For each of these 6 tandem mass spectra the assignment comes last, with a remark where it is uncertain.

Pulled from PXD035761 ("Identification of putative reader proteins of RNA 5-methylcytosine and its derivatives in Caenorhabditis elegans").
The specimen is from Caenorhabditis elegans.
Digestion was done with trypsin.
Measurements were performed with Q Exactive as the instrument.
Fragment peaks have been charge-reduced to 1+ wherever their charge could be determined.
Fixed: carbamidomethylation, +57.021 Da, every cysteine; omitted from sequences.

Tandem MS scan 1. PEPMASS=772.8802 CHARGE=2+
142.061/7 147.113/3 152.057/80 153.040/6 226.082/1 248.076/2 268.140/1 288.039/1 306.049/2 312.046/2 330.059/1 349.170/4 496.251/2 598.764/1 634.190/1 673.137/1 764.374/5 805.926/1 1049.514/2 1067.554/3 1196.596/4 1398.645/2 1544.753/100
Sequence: [Gln->pyro-Glu]-QRIDSINSGLESDK (probable, 90%)
Interpreted peaks:
142.061/7[?] 147.113/3[y1] 152.057/80[?] 153.040/6[?] 226.082/1[?] 248.076/2[?] 268.140/1[b2] 288.039/1[?] 306.049/2[?] 312.046/2[?] 330.059/1[?] 349.170/4[y3] 496.251/2[b4] 598.764/1[?] 634.190/1[?] 673.137/1[?] 764.374/5[precursor-NH3^2] 805.926/1[?] 1049.514/2[y10] 1067.554/3[b10] 1196.596/4[b11] 1398.645/2[b13] 1544.753/100[precursor]

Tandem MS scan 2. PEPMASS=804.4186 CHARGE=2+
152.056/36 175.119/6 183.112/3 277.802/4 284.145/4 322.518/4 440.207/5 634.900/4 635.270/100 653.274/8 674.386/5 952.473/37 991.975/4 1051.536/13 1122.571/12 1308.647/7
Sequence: VSLGEAVYDTIVADR (probable, 90%)
Interpreted peaks:
152.056/36[?] 175.119/6[y1] 183.112/3[?] 277.802/4[?] 284.145/4[?] 322.518/4[?] 440.207/5[?] 634.900/4[?] 635.270/100[?] 653.274/8[?] 674.386/5[y6] 952.473/37[y8] 991.975/4[?] 1051.536/13[y9] 1122.571/12[y10] 1308.647/7[y12]

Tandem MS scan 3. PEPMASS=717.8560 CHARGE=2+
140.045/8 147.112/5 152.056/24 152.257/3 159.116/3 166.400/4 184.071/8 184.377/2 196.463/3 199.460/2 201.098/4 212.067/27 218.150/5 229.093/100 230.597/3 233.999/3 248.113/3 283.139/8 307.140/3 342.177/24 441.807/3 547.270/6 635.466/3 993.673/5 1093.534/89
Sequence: NNLPANFESMVAK (probable, 90%)
Interpreted peaks:
140.045/8[?] 147.112/5[y1] 152.056/24[?] 152.257/3[?] 159.116/3[?] 166.400/4[?] 184.071/8[?] 184.377/2[?] 196.463/3[?] 199.460/2[?] 201.098/4[a2] 212.067/27[b2-NH3] 218.150/5[y2] 229.093/100[b2] 230.597/3[?] 233.999/3[?] 248.113/3[?] 283.139/8[int. PAN] 307.140/3[?] 342.177/24[b3] 441.807/3[?] 547.270/6[y10^2] 635.466/3[?] 993.673/5[?] 1093.534/89[y10]

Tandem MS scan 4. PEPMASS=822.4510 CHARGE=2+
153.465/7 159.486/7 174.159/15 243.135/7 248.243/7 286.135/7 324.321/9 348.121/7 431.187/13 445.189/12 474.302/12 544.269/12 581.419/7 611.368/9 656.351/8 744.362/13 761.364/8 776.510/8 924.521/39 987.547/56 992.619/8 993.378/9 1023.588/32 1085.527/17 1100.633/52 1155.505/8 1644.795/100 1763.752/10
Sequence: STQNLIDLNLNTAVK (uncertain, 60%)
Interpreted peaks:
153.465/7[?] 159.486/7[?] 174.159/15[?] 243.135/7[?] 248.243/7[?] 286.135/7[?] 324.321/9[?] 348.121/7[?] 431.187/13[b4] 445.189/12[?] 474.302/12[?] 544.269/12[b5] 581.419/7[?] 611.368/9[?] 656.351/8[?] 744.362/13[?] 761.364/8[?] 776.510/8[?] 924.521/39[?] 987.547/56[y9] 992.619/8[?] 993.378/9[?] 1023.588/32[?] 1085.527/17[?] 1100.633/52[y10] 1155.505/8[?] 1644.795/100[?] 1763.752/10[?]

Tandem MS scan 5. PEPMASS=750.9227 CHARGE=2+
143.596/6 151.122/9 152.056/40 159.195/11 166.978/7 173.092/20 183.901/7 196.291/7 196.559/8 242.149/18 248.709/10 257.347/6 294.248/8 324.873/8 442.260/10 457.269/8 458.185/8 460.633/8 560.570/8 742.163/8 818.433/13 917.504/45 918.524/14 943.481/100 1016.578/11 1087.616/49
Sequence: TALQAVVDVDSVRK (probable, 90%)
Interpreted peaks:
143.596/6[?] 151.122/9[?] 152.056/40[?] 159.195/11[?] 166.978/7[?] 173.092/20[b2] 183.901/7[?] 196.291/7[?] 196.559/8[?] 242.149/18[?] 248.709/10[?] 257.347/6[?] 294.248/8[?] 324.873/8[?] 442.260/10[?] 457.269/8[?] 458.185/8[?] 460.633/8[?] 560.570/8[?] 742.163/8[?] 818.433/13[y7] 917.504/45[y8] 918.524/14[?] 943.481/100[?] 1016.578/11[y9] 1087.616/49[y10]

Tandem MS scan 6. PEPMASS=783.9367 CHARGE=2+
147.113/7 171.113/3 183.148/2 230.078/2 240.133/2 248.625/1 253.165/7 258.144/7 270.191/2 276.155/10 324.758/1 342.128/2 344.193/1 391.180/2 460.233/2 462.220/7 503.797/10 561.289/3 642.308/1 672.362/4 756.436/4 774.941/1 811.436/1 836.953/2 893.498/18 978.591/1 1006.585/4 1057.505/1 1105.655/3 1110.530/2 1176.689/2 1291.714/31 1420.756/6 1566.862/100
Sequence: IRPEFIHLVADEK (secure, 99%)
Interpreted peaks:
147.113/7[y1] 171.113/3[int. VA] 183.148/2[?] 230.078/2[?] 240.133/2[?] 248.625/1[?] 253.165/7[b2-NH3] 258.144/7[y2-H2O] 270.191/2[b2] 276.155/10[y2] 324.758/1[?] 342.128/2[?] 344.193/1[?] 391.180/2[y3] 460.233/2[?] 462.220/7[y4] 503.797/10[b8^2] 561.289/3[y5] 642.308/1[?] 672.362/4[?] 756.436/4[b6] 774.941/1[precursor-H2O^2] 811.436/1[y7] 836.953/2[?] 893.498/18[b7] 978.591/1[a8] 1006.585/4[b8] 1057.505/1[?] 1105.655/3[b9] 1110.530/2[?] 1176.689/2[b10] 1291.714/31[b11] 1420.756/6[b12] 1566.862/100[precursor]